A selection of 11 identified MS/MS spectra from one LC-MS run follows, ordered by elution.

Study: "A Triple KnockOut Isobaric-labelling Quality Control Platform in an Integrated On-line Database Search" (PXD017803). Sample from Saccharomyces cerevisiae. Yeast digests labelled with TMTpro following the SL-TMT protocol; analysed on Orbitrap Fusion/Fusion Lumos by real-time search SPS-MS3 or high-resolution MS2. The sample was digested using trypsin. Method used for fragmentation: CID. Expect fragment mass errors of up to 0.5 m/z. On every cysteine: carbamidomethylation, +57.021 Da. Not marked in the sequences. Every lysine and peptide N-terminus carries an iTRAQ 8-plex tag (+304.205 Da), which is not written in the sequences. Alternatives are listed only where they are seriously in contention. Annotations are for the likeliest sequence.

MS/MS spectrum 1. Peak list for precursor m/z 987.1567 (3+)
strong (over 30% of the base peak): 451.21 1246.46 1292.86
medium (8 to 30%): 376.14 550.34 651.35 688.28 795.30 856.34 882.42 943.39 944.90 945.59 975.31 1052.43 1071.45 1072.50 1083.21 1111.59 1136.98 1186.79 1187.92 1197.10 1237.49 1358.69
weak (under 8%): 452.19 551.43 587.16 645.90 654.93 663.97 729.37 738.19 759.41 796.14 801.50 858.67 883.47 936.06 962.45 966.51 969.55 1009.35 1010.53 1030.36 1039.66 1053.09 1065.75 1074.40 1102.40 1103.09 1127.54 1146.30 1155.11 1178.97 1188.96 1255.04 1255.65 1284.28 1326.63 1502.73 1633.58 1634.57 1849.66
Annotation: 451.21: y1 | 550.34: y2 | 651.35: y3 | 795.30: y5 | 882.42: y6 | 1326.63: y10 | 663.97: y10 2+ | 729.37: y11 2+ | 801.50: y13 2+ | 944.90: y16 2+ | 1009.35: y18 2+ | 1052.43: y19 2+ | 1136.98: y21 2+ | 1186.79: y22 2+ | 1292.86: y24 2+ | 376.14: b1 | 587.16: b3 | 688.28: b4 | 856.34: b6 | 943.39: b7 | 1071.45: b9 | 1358.69: b12 | 1502.73: b14 | 1633.58: b15 | 975.31: b18 2+ | 1083.21: b20 2+ | 1155.11: b22 2+ | 1255.04: b24 2+ | 1127.54: y21-H2O 2+ | 966.51: b18-H2O 2+ | 1030.36: b19-H2O 2+ | 1102.40: b21-H2O 2+ | 1246.46: b24-H2O 2+ | 1111.59: y8 or b21 2+ | 452.19: y1 isotope | 551.43: y2 isotope | 796.14: y5 isotope | 883.47: y6 isotope | 1072.50: b9 isotope | 1634.57: b15 isotope
First choice: APNTPASGAN(+0.98)GDGSMSQTQSGSTVK, good
Precursor mass error: +1.1 ppm; Intensity explained: 77%

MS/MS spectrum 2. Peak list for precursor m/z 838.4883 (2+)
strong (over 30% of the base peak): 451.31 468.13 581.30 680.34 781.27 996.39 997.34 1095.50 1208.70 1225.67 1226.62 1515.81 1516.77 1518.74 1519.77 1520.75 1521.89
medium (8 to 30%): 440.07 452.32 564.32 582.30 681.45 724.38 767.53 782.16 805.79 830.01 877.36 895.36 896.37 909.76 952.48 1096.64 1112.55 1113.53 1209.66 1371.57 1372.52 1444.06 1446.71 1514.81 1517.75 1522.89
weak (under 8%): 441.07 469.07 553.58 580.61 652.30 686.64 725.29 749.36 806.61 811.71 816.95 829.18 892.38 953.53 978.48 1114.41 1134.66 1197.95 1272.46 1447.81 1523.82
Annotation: 451.31: y1 | 564.32: y2 | 724.38: y3 | 781.27: y4 | 996.39: y6 | 1095.50: y7 | 1208.70: y8 | 468.13: b1 | 581.30: b2 | 680.34: b3 | 767.53: b4 | 895.36: b5 | 952.48: b6 | 1112.55: b7 | 1225.67: b8 | 892.38: y5-NH3 | 978.48: y6-H2O | 749.36: b4-H2O | 877.36: b5-H2O | 440.07: a1 | 652.30: a3 | 452.32: y1 isotope | 469.07: b1 isotope | 582.30: b2 isotope | 681.45: b3 isotope | 725.29: y3 isotope | 782.16: y4 isotope | 953.53: b6 isotope | 997.34: y6 isotope | 1096.64: y7 isotope | 1113.53: b7 isotope | 1209.66: y8 isotope | 1226.62: b8 isotope
First choice: YLVSQGCIK, firm
Precursor mass error: +1.9 ppm; Intensity explained: 63%

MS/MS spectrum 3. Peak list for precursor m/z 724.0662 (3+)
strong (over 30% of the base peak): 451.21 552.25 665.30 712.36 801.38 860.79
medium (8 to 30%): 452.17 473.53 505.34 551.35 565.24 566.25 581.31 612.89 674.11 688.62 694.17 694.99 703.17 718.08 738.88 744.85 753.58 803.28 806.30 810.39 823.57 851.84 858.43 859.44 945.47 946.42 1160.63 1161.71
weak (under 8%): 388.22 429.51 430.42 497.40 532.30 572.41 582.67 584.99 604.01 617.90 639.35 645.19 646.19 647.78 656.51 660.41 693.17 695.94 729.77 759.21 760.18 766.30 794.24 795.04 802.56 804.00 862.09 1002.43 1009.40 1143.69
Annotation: 451.21: y1 | 565.24: y2 | 694.17: y3 | 1009.40: y5 | 505.34: y5 2+ | 612.89: y8 2+ | 532.30: b2 | 645.19: b3 | 858.43: b5 | 945.47: b6 | 1002.43: b7 | 1160.63: b9 | 581.31: b9 2+ | 674.11: b10 2+ | 738.88: b11 2+ | 803.28: b12 2+ | 806.30: y4-NH3 | 810.39: y12-H2O 2+ | 452.17: y1 isotope | 566.25: y2 isotope
First choice: NILNVSGGTWEENK as its M+1 isotope, firm
Intensity explained: 30%

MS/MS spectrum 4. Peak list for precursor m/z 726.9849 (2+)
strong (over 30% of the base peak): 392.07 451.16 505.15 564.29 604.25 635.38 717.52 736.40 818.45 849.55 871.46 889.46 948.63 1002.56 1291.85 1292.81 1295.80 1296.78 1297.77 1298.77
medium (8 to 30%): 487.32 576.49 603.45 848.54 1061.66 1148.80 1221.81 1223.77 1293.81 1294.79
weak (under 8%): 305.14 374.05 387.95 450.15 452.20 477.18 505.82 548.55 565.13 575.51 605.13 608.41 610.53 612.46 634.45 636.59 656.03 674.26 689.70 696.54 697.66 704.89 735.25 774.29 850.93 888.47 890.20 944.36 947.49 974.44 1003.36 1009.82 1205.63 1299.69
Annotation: 451.16: y1 | 564.29: y2 | 635.38: y3 | 736.40: y4 | 849.55: y5 | 948.63: y6 | 1061.66: y7 | 392.07: b1 | 505.15: b2 | 604.25: b3 | 818.45: b5 | 889.46: b6 | 1002.56: b7 | 487.32: b2-H2O | 871.46: b6-H2O | 477.18: a2 | 576.49: a3 | 452.20: y1 isotope | 565.13: y2 isotope | 605.13: b3 isotope | 1003.36: b7 isotope
First choice: SLVITALK, firm
Precursor mass error: +1.1 ppm; Intensity explained: 59%

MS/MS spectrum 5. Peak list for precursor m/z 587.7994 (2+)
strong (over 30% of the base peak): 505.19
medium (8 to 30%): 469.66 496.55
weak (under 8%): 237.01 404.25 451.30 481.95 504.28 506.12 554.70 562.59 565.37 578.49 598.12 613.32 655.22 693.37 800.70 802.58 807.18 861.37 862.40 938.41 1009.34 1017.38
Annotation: 237.01: y2 | 938.41: b6
First choice: TGVMNMAF, good
Precursor mass error: +1.1 ppm; Intensity explained: 6%

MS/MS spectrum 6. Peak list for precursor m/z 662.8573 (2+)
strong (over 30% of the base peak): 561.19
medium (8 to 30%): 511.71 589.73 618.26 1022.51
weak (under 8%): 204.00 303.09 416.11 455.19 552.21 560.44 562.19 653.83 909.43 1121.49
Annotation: 204.00: y3 | 303.09: y4 | 416.11: y5 | 909.43: b6 | 1022.51: b7 | 1121.49: b8 | 653.83: prec-H2O 2+
First choice: ADVDGFLVGGA, good
Precursor mass error: +1.7 ppm; Intensity explained: 17%

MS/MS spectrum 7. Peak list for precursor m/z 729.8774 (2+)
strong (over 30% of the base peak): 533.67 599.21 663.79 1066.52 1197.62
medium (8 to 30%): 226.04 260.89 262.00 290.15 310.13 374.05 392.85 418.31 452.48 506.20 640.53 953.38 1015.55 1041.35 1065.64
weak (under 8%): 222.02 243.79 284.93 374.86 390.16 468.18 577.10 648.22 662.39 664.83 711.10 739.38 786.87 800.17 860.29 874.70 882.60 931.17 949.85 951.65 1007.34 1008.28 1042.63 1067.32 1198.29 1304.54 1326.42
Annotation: 262.00: y2 | 506.20: y4 | 1041.35: y9 | 418.31: b1 | 739.38: b4 | 953.38: b6 | 1066.52: b7 | 1197.62: b8 | 390.16: a1
First choice: ISAYDVIMEN, firm
Precursor mass error: +1.6 ppm; Intensity explained: 34%

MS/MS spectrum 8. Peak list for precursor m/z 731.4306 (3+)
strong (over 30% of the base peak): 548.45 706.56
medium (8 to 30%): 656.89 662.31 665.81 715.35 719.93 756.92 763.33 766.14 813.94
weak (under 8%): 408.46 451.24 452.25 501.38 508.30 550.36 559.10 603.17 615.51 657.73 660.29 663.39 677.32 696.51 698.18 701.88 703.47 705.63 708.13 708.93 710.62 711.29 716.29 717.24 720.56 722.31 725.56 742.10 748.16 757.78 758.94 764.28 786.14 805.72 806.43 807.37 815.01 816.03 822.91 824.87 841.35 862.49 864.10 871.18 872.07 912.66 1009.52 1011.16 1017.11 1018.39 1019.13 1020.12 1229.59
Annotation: 451.24: y1 | 548.45: y2 | 662.31: y3 | 763.33: y4 | 862.49: y5 | 615.51: b9 2+ | 665.81: b10 2+ | 715.35: b11 2+ | 766.14: b12 2+ | 822.91: b13 2+ | 656.89: b10-H2O 2+ | 706.56: b11-H2O 2+ | 756.92: b12-H2O 2+ | 813.94: b13-H2O 2+ | 725.56: prec-H2O 3+ | 663.39: y3 isotope | 764.28: y4 isotope
First choice: GIQIVADDLTVTNPK, firm
Precursor mass error: +1.2 ppm; Intensity explained: 73%

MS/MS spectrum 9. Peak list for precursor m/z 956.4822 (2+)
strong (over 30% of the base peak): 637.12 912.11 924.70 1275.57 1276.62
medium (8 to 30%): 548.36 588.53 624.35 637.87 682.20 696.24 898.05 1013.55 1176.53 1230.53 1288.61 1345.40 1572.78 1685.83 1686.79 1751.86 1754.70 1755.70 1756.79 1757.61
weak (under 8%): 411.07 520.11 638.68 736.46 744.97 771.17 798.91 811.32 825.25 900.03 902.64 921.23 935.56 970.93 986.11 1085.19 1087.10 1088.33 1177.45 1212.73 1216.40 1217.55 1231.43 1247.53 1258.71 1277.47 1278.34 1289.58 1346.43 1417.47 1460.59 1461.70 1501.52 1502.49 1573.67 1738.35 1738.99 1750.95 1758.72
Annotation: 411.07: y4 | 637.12: y6 | 736.46: y7 | 1288.61: y12 | 1460.59: y14 | 624.35: b3 | 1013.55: b7 | 1176.53: b8 | 1275.57: b9 | 1572.78: b12 | 1685.83: b13 | 912.11: b14 2+ | 1258.71: b9-NH3 | 1247.53: a9 | 1177.45: b8 isotope | 1276.62: b9 isotope | 1289.58: y12 isotope | 1573.67: b12 isotope | 1686.79: b13 isotope
First choice: FGDFGGQYVPEALHA, firm
Precursor mass error: +1.5 ppm; Intensity explained: 51%

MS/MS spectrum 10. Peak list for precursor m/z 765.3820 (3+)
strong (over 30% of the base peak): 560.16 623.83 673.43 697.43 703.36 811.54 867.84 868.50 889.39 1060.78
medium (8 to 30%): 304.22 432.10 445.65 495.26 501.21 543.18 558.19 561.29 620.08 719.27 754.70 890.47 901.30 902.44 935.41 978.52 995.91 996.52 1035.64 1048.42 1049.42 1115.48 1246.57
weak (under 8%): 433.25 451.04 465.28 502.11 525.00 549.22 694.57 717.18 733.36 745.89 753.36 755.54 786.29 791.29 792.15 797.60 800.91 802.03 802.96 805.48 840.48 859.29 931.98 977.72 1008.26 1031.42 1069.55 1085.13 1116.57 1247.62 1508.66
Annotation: 304.22: y2 | 432.10: y3 | 560.16: y4 | 673.43: y5 | 786.29: y6 | 901.30: y7 | 451.04: y7 2+ | 1048.42: y8 | 703.36: y11 2+ | 501.21: b2 | 717.18: b4 | 889.39: b6 | 1115.48: b8 | 558.19: b8 2+ | 1246.57: b9 | 623.83: b9 2+ | 697.43: b10 2+ | 1508.66: b11 | 754.70: b11 2+ | 811.54: b12 2+ | 867.84: b13 2+ | 931.98: b14 2+ | 995.91: b15 2+ | 1060.78: b16 2+ | 543.18: y4-NH3 | 1031.42: y8-NH3 | 549.22: b8-H2O 2+ | 745.89: b11-H2O 2+ | 433.25: y3 isotope | 502.11: b2 isotope | 561.29: y4 isotope | 1049.42: y8 isotope | 1116.57: b8 isotope | 1247.62: b9 isotope
First choice: PVSEGDPEMFDILQQER, firm
Precursor mass error: +1.7 ppm; Intensity explained: 72%

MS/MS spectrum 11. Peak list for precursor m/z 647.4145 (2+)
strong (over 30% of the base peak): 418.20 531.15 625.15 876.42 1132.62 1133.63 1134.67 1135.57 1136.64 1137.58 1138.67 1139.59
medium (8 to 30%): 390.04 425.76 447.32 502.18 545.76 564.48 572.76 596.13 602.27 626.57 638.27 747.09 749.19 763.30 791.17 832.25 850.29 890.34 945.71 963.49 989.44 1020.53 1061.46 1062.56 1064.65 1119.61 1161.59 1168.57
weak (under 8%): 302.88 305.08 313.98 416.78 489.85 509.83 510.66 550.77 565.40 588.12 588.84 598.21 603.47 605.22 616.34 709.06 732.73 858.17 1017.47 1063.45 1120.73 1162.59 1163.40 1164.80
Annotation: 763.30: y7 | 876.42: y8 | 418.20: b1 | 531.15: b2 | 602.27: b3 | 850.29: b5 | 963.49: b6 | 1020.53: b7 | 1119.61: b8 | 313.98: y3-NH3 | 390.04: a1 | 638.27: prec-H2O 2+ | 1120.73: b8 isotope
First choice: LLAFTLGVR, firm
Precursor mass error: +1.6 ppm; Intensity explained: 25%